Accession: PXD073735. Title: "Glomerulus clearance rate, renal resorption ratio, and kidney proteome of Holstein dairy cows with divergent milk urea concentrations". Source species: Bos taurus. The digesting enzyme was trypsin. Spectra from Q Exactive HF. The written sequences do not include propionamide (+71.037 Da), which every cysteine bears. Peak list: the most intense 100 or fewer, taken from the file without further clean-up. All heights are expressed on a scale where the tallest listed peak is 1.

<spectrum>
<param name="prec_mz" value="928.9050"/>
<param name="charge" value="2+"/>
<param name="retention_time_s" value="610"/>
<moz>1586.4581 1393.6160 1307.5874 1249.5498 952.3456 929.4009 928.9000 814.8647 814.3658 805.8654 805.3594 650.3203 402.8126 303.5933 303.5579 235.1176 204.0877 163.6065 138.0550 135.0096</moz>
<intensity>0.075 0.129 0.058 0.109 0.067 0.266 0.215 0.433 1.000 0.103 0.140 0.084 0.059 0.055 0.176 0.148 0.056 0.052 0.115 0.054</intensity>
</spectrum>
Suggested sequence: NDPHSGPGSATGESSQNSK
Posterior probability: 0.60
Peak labels:
- 814.3658: y(17)^2
- 814.8647: y(17)^2 13C
- 929.4009: precursor^2 13C
- 928.9000: precursor^2
- 235.1176: internal PH
- 805.3594: y(17)-H2O^2
- 1393.6160: y(15)
- 1249.5498: y(13)
- 805.8654: y(17)-H2O^2 13C
- 650.3203: y(6)